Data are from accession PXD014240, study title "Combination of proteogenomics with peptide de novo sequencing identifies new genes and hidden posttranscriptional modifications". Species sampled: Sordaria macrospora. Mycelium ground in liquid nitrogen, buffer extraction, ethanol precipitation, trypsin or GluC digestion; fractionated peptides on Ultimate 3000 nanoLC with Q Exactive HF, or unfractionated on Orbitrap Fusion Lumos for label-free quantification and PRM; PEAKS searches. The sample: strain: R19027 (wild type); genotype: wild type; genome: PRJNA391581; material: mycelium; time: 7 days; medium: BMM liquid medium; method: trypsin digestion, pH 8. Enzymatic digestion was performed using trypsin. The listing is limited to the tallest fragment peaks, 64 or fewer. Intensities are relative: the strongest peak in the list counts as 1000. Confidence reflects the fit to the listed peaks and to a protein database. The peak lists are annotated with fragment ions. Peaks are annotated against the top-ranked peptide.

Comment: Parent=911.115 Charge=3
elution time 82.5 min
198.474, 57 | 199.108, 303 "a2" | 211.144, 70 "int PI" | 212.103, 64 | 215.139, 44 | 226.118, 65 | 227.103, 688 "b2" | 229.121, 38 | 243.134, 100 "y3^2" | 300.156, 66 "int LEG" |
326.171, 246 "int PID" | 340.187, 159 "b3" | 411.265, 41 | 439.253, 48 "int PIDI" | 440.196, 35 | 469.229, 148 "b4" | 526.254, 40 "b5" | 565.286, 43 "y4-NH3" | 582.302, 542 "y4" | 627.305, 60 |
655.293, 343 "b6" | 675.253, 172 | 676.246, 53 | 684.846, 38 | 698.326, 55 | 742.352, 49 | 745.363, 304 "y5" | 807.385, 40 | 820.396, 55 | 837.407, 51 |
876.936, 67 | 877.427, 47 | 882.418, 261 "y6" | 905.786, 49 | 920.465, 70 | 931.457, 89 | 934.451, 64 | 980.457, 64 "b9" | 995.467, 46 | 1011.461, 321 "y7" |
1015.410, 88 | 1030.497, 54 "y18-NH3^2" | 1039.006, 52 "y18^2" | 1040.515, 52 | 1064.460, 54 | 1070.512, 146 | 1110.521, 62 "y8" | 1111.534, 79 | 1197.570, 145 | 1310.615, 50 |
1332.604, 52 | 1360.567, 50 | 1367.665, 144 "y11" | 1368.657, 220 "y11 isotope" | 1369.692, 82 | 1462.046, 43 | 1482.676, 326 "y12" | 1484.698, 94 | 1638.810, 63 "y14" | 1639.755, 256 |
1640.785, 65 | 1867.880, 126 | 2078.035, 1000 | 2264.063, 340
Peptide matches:
  PELEGEPIDIGVDGSLVEHYPYFR: 0.98
Molecular formula: C125H183N29O40
Theoretical neutral mass: 2730.3177 Da
Explained intensity: 53%
Bonds covered: 15 of 23
From protein: glucokinase (SMACR_01265, A0A8S8ZXR2)
Protein's organism: Sordaria macrospora
Observed mass: 2730.323 Da
Specificity: one end was not made by the enzyme